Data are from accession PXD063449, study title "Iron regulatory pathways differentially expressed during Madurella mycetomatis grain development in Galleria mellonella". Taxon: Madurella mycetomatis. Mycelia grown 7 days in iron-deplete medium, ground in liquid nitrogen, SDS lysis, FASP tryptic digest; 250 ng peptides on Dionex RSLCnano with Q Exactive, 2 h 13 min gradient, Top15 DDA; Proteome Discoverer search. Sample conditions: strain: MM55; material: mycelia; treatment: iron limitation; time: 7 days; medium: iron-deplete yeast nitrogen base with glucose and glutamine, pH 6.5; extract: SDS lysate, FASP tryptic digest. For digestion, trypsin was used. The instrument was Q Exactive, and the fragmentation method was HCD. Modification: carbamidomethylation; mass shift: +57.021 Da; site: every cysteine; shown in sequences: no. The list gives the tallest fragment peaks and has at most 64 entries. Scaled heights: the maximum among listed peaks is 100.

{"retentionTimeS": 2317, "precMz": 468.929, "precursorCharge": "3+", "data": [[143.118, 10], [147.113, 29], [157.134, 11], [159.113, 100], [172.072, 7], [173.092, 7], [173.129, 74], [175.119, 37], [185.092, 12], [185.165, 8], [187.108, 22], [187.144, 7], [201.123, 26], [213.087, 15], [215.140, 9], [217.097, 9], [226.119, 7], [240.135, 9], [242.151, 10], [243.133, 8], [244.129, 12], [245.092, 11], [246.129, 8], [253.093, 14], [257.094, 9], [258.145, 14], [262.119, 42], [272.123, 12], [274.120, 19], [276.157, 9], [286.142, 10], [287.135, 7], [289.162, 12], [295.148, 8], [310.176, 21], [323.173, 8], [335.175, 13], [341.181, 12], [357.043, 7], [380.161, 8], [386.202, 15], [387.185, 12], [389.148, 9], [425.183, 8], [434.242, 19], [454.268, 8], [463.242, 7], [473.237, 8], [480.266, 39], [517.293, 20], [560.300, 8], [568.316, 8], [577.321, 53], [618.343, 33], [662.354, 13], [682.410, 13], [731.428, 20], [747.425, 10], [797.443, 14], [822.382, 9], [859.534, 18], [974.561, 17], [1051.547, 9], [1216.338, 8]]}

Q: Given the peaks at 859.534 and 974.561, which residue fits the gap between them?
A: A difference of 115.027 is observed; it matches aspartate (D), residue mass 115.027.

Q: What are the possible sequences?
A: SVFPDKLTLQEK
Confidence: 0.99
Next best: none found

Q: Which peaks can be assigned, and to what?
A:
147.113 → y_1+
276.157 → y_2+
517.293 → y_4+
618.343 → y_5+
731.428 → y_6+
859.534 → y_7+
974.561 → y_8+
187.108 → b_2+
258.145 → y_2-H2O+
386.202 → y_3-H2O+
387.185 → y_3-NH3+
159.113 → a_2+
341.181 → int PDK
454.268 → int PDKL